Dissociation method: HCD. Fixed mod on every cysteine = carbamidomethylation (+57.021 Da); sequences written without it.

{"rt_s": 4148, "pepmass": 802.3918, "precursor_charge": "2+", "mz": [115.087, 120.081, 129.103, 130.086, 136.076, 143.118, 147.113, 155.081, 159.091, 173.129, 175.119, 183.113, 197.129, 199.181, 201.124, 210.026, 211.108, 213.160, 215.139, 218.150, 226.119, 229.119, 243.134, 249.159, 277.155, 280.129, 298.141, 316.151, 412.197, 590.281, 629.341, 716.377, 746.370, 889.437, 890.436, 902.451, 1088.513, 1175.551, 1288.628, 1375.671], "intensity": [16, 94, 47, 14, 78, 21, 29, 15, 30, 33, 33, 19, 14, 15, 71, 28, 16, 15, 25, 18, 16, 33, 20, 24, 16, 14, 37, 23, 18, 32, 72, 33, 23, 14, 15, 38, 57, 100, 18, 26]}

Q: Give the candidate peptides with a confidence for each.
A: EVSISGEWSPWQAK (high)

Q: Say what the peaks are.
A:
y1 +K	147.113
y2 +A	218.150
y5 +PWQ	629.341
y6 +S	716.377
y7 +W	902.451
y9 +GE	1088.513
y10 +S	1175.551
y11 +I	1288.628
y12 +S	1375.671
b2 +EV	229.119
b3 +S	316.151
y1-H2O	129.103
y1-NH3	130.086
b2-H2O	211.108
b3-H2O	298.141
a2	201.124
internal PWQ	412.197
imm. W	159.091

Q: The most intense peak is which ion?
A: The identity of the m/z 1175.551 peak is y10: the last 10 residues (SGEWSPWQAK), charge 1+.

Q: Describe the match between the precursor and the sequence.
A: theoretical_mz=802.3912; error=+0.8 ppm.

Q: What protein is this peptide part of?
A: Cytoplasmic dynein 1 heavy chain 1 (DYNC1H1, Q14204), residues 2538 to 2551.